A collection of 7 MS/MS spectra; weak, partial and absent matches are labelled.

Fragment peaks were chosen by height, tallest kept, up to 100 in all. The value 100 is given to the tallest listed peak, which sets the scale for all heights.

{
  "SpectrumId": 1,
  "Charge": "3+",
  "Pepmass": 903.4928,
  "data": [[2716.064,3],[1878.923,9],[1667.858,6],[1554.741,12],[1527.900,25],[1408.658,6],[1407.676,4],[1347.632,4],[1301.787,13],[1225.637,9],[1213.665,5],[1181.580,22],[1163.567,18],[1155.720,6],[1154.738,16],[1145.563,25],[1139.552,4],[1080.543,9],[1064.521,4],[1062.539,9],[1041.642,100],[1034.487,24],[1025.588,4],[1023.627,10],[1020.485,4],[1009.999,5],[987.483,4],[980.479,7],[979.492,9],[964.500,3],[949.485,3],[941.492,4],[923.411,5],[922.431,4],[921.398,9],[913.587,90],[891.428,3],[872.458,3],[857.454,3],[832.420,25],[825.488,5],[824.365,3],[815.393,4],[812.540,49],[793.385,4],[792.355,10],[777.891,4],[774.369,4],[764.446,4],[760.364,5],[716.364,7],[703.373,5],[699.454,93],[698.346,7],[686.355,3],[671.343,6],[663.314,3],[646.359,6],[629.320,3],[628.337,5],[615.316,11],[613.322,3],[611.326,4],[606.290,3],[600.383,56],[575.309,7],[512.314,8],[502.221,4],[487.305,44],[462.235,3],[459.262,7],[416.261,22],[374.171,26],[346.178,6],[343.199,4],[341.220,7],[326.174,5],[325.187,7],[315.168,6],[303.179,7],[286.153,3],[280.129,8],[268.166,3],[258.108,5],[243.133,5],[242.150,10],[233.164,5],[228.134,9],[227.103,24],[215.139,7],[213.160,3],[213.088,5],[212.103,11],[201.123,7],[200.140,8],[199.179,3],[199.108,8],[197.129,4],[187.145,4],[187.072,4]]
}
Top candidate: EK(cam)FLAGEFTTPEFIQTLVIALQR 40% or (cam)-EKFLAGEFTTPEFIQTLVIALQR 25% or E(cam)KFLAGEFTTPEFIQTLVIALQR 20%
The fragments leave the site open.
What each peak is (first sequence): 1041.64 -> y9 | 699.45 -> y6 | 913.59 -> y8 | 600.38 -> y5 | 812.54 -> y7 | 487.31 -> y4 | 374.17 -> int(PEF) | 832.42 -> b7 | 1527.90 -> y13 | 227.10 -> int(PE) | 416.26 -> y3 | 1181.58 -> b10 | 1163.57 -> b10-H2O | 1154.74 -> y10 | 1301.79 -> y11 | 1554.74 -> b13 | 615.32 -> int(PEFIQ) | 1023.63 -> y9-H2O | 242.15 -> int(IQ) | 1080.54 -> b9 | 1878.92 -> b16-H2O | 1062.54 -> b9-H2O | 979.49 -> b8 | 512.31 -> y9-H2O 2+ | 199.11 -> int(TP) | 325.19 -> int(IQT-H2O) | 575.31 -> b4 | 716.36 -> int(PEFIQT) | 303.18 -> y2 | 215.14 -> int(TL) | 646.36 -> b5 | 315.17 -> b2 | 1667.86 -> b14 | 258.11 -> int(AGE) | 703.37 -> b6 | 628.34 -> b5-H2O | 815.39 -> b7-NH3 | 187.15 -> int(TL-CO) | 1407.68 -> b12 | 777.89 -> b13 2+ | 343.20 -> int(IQT) | 197.13 -> int(TL-H2O) | 187.07 -> int(GE) | 764.45 -> y13 2+ | 686.36 -> b6-NH3 | 286.15 -> y2-NH3 | 629.32 -> b5-NH3 | 462.24 -> b3 | 213.16 -> int(LV)

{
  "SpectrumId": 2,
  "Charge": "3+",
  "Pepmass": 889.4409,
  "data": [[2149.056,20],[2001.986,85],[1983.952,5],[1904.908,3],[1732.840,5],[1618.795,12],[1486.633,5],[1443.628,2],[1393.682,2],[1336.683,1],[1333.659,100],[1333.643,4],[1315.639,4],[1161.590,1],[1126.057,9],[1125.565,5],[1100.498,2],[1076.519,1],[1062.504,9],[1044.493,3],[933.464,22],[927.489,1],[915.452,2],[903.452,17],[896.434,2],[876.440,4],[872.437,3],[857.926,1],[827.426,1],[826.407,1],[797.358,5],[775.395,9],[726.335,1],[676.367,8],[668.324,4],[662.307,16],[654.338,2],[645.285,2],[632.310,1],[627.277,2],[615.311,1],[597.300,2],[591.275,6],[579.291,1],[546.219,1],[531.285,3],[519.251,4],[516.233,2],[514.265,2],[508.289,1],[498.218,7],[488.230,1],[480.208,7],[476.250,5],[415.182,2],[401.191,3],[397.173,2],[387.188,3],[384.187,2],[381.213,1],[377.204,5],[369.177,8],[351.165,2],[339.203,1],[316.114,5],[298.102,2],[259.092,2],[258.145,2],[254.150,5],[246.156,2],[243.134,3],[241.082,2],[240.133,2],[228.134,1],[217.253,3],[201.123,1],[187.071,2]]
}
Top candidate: EEGVTFPTANPQSSSTKPSSTPATSR via the M+2 peak 90%
Modifications: none | Molecular formula: C111H178N32O44
What each peak is: 2001.99 -> y20 | 2149.06 -> y21 | 903.45 -> y9 | 1618.80 -> y16 | 1126.06 -> y22 2+ isotope | 498.22 -> b5-H2O | 1125.57 -> y22 2+ | 1732.84 -> y17 | 316.11 -> b3 | 1983.95 -> y20-H2O | 1904.91 -> y19 | 531.29 -> y5 | 387.19 -> a4 | 240.13 -> int(GVT-H2O) | 516.23 -> b5 | 397.17 -> b4-H2O | 241.08 -> b2-H2O | 645.29 -> b6-H2O | 298.10 -> b3-H2O | 258.15 -> int(GVT) | 415.18 -> b4 | 259.09 -> b2 | 1393.68 -> y14 | 514.27 -> y5-NH3 | 384.19 -> int(PTAN) | 615.31 -> y6-NH3 | 857.93 -> y17-H2O 2+

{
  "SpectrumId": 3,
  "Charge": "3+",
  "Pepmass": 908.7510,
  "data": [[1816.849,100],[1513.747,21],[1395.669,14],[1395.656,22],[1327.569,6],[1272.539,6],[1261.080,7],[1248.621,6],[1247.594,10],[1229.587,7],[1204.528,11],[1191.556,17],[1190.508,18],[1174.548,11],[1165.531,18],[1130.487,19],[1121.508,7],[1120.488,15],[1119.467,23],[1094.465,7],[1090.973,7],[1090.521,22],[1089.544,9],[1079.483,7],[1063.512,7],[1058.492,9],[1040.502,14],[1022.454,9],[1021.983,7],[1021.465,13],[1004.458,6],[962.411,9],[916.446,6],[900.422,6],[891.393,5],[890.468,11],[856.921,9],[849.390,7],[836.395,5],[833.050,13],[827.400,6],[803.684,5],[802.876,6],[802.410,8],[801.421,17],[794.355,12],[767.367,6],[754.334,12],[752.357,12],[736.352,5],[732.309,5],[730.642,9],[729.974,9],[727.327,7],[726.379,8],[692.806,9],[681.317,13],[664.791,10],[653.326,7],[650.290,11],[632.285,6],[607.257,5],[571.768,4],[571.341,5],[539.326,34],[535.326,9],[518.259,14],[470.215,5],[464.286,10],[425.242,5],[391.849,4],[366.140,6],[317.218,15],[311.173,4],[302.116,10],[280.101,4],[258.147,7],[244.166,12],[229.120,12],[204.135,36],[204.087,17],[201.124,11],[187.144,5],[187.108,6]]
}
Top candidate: LDLSDHAHDDAHGFQFDHEAFLGK via the M+2 peak 99%
Modifications: none | Molecular formula: C121H168N34O39
What each peak is: 204.14 -> y2 | 1119.47 -> b10 | 1190.51 -> b11 | 1191.56 -> y10 | 801.42 -> y7 | 317.22 -> y3 | 1395.67 -> y12 | 681.32 -> b6 | 1021.47 -> y18 2+ | 229.12 -> b2 | 794.36 -> y21 3+ | 752.36 -> b7 | 1174.55 -> y10-NH3 | 201.12 -> a2 | 464.29 -> y4 | 692.81 -> b13 2+ | 535.33 -> y5 | 653.33 -> a6 | 1063.51 -> y9 | 1094.47 -> b19 2+ | 1327.57 -> b12 | 1004.46 -> b9 | 187.11 -> y2-NH3 | 916.45 -> y8 | 470.22 -> int(HGFQ)

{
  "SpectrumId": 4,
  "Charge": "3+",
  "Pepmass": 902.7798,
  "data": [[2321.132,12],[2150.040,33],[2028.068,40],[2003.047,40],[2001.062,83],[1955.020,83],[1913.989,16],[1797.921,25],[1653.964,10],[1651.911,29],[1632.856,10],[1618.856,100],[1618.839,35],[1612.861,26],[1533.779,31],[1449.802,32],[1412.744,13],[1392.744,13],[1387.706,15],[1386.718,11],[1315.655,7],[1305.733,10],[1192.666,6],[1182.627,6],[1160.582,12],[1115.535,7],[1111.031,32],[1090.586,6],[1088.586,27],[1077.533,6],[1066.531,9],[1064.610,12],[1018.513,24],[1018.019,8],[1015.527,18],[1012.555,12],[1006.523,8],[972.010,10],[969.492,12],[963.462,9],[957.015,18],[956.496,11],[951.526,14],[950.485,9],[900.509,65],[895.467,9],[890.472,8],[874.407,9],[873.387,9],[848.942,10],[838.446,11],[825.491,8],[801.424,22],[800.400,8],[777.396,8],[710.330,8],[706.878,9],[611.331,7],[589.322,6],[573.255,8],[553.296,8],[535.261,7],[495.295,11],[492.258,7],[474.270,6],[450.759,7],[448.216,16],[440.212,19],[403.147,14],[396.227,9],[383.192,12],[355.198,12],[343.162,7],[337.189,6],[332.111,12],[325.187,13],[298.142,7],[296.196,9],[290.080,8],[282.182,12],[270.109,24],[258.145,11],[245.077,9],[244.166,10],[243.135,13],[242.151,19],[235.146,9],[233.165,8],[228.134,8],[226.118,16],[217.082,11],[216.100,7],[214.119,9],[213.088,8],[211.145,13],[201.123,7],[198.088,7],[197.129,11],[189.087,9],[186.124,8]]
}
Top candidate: AVASEDMPDGLPEAEQLLNLHDALR via the M+2 peak 90%
Modifications: none | Molecular formula: C115H186N32O41S
What each peak is: 1618.86 -> y14 | 2001.06 -> y18 | 270.11 -> int(PDG) | 801.42 -> y14-NH3 2+ | 242.15 -> b3 | 440.21 -> b5-H2O | 951.53 -> y8 | 403.15 -> int(ASED) | 1392.74 -> y12 | 1064.61 -> y9 | 383.19 -> int(PDGL) | 838.45 -> y7 | 258.15 -> int(VAS) | 1066.53 -> y19 2+ | 573.26 -> b6 | 1115.54 -> y20-NH3 2+ | 611.33 -> y5 | 474.27 -> y4 | 1192.67 -> y10

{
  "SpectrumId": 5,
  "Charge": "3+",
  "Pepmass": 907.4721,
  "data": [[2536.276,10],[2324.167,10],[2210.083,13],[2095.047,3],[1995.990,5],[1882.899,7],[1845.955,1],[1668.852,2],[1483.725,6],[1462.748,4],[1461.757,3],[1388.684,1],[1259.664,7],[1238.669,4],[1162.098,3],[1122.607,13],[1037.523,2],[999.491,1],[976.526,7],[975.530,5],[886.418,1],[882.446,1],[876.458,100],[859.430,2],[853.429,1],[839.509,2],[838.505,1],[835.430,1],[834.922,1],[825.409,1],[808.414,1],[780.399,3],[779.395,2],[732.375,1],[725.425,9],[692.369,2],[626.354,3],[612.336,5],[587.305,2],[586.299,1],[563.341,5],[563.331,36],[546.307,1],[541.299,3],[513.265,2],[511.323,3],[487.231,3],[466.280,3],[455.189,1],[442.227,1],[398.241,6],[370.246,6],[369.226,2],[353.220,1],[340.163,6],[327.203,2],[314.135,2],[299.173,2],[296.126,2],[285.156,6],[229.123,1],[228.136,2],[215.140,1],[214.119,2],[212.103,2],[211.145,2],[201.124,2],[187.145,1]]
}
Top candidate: AIGGVIDVIGNIDPNQFVPSEPPPPR and a sodium ion in place of a proton (+21.982 Da), position not fixed by the fragments 90%
What each peak is: 876.46 -> y8 | 563.33 -> y5 | 1122.61 -> y10 | 2210.08 -> y20 | 2536.28 -> y24 | 725.43 -> b8 | 1259.66 -> b13 | 1882.90 -> y17 | 398.24 -> b5 | 285.16 -> int(IGN) | 370.25 -> a5 | 340.16 -> int(PNQ) | 1995.99 -> y18 | 975.53 -> y9 | 1462.75 -> y13 isotope | 1461.76 -> y13 | 1162.10 -> y21 2+ | 466.28 -> y4 | 487.23 -> int(PNQF) | 626.35 -> b7 | 2095.05 -> y19 | 511.32 -> b6 | 692.37 -> y6 | 369.23 -> y3 | 299.17 -> b4 | 212.10 -> int(PN) | 314.14 -> int(PSE) | 859.43 -> y8-NH3 | 779.40 -> y7 | 327.20 -> int(IGGV) | 214.12 -> int(GGV) | 228.14 -> int(NI) | 296.13 -> int(PSE-H2O) | 586.30 -> int(PNQFV) | 838.51 -> b9 | 546.31 -> y5-NH3

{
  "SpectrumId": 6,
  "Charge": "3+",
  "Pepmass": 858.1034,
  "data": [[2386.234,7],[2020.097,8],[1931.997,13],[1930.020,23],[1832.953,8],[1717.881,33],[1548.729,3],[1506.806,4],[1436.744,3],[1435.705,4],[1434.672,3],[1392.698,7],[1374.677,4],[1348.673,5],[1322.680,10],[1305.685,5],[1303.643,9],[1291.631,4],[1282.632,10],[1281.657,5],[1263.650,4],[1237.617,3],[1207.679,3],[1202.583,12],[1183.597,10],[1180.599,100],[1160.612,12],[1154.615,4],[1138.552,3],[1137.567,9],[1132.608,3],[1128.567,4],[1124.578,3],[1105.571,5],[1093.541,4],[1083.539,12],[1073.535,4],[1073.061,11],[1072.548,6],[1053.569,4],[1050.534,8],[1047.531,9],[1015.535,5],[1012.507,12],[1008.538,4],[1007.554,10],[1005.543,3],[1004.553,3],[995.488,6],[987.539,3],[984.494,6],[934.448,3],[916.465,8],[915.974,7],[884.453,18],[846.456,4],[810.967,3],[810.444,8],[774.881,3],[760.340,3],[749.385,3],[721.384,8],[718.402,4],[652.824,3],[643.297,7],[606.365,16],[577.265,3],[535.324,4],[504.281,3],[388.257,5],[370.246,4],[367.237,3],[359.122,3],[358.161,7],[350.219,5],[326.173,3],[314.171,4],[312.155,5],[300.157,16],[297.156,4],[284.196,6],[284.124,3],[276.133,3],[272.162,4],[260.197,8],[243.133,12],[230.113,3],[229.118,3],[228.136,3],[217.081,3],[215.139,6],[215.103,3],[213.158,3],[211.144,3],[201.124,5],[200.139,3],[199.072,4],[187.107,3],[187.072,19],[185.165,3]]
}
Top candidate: no reliable match

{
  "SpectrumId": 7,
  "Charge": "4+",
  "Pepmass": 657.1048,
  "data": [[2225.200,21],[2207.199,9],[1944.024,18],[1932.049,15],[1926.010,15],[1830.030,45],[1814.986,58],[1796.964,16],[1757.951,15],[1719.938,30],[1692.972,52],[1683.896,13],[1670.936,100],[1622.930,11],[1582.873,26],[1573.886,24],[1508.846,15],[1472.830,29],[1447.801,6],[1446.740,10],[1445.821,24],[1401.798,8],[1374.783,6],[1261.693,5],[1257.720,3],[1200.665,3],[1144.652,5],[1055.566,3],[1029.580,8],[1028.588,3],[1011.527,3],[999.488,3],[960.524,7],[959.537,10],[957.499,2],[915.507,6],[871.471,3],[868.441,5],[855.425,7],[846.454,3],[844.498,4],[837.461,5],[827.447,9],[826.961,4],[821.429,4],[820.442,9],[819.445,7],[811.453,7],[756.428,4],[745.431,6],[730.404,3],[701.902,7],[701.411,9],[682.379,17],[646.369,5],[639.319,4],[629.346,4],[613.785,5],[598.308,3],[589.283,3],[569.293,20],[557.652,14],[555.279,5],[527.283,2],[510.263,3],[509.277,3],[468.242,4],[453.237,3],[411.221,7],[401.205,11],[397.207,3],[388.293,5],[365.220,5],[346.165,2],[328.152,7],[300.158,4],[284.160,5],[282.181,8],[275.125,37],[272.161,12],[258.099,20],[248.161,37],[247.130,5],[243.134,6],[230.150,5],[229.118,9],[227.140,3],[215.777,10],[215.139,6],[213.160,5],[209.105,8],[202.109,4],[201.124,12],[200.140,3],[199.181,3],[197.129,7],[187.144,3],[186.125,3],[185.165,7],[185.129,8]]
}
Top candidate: TAVEPALEGSPTAGSLK(cam)DVVEELKK 90%
Modifications: carbamidomethylation on K17 | Molecular formula: C114H193N29O41
What each peak is: 1670.94 -> y15 | 1814.99 -> y17 | 1472.83 -> y13 | 1573.89 -> y14 | 2225.20 -> y21 | 569.29 -> b6 | 1944.02 -> y18 | 682.38 -> b7 | 1796.96 -> y17-H2O | 1757.95 -> y16 | 1926.01 -> y18-H2O | 557.65 -> y15 3+ | 272.16 -> b3 | 201.12 -> int(SL) | 401.21 -> b4 | 959.54 -> y8 | 701.41 -> y12 2+ | 2207.20 -> y21-H2O | 827.45 -> y15-NH3 2+ | 229.12 -> int(VE) | 282.18 -> y7 3+ | 1401.80 -> y12 | 185.13 -> int(AL) | 411.22 -> int(EPAL) | 215.14 -> int(LE-CO) | 745.43 -> y6 | 243.13 -> int(LE) | 646.37 -> y5 | 555.28 -> int(PALEGS) | 868.44 -> b9 | 1144.65 -> y9 | 388.29 -> y3 | 300.16 -> int(AVE) | 826.96 -> y15-H2O 2+ | 468.24 -> int(PALEG) | 844.50 -> y7 | 629.35 -> y5-NH3 | 1257.72 -> y10 | 397.21 -> int(AVEP) | 1055.57 -> y20-H2O 2+ | 527.28 -> int(PTAGSL)

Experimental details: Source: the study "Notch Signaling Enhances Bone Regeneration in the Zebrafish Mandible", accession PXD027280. Sample species: Danio rerio. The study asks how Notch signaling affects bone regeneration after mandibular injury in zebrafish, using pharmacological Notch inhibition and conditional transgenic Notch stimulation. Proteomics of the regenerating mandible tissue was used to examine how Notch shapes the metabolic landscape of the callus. Protease: trypsin. What were the spectra measured on? Q Exactive HF. Where isotope peaks gave a fragment's charge, it was converted to its singly charged m/z.